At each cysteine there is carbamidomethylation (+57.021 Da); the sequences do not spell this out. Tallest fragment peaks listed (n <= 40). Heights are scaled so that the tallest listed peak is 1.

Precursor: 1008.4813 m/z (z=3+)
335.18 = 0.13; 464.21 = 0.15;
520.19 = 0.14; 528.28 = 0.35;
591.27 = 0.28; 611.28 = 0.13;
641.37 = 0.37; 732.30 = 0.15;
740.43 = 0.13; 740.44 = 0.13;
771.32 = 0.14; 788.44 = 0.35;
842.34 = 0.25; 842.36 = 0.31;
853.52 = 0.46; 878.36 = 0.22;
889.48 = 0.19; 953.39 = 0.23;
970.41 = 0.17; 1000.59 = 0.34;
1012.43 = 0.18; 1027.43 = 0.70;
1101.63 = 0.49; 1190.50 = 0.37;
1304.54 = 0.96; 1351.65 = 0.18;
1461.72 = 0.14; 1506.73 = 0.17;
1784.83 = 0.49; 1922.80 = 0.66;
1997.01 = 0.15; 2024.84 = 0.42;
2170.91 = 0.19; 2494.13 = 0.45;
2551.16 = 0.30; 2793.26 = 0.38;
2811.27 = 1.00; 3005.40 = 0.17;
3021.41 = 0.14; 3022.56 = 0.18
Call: LVPYGPLLFTPAM(+15.99)M(+15.99)GVNYGQACFEGMK (0.99)
PTMs: oxidation on M13 and oxidation on M14
Formula: C137H207N31O38S4
Mass error: +4.0 ppm
Backbone bonds with an ion: 16 of 26
Observed mass: 3022.422 Da
Ion assignments: 2811.27 y25; 1304.54 y11; 1027.43 y9; 1922.80 y17; 1101.63 b10; 853.52 b8; 2494.13 y22; 2793.26 y25-H2O; 1190.50 y10; 641.37 internal PYGPLL; 528.28 internal PYGPL; 1000.59 b9; 842.36 y7; 2551.16 y23; 953.39 y8-NH3; 2170.91 y19; 1012.43 y18++; 970.41 y8; 464.21 y4; 1997.01 b18; 771.32 y6; 520.19 internal PAM(+15.99)M(+15.99)G; 611.28 y5; 335.18 y3; 740.43 b7

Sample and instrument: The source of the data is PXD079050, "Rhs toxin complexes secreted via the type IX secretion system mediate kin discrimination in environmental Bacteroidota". The sample under study is from Chryseobacterium nematophagum. Conditions of this sample: material: culture supernatant (secreted proteins); time: overnight culture; extract: TCA precipitation. Enzyme used for proteolysis: trypsin. Analysis was carried out on timsTOF HT.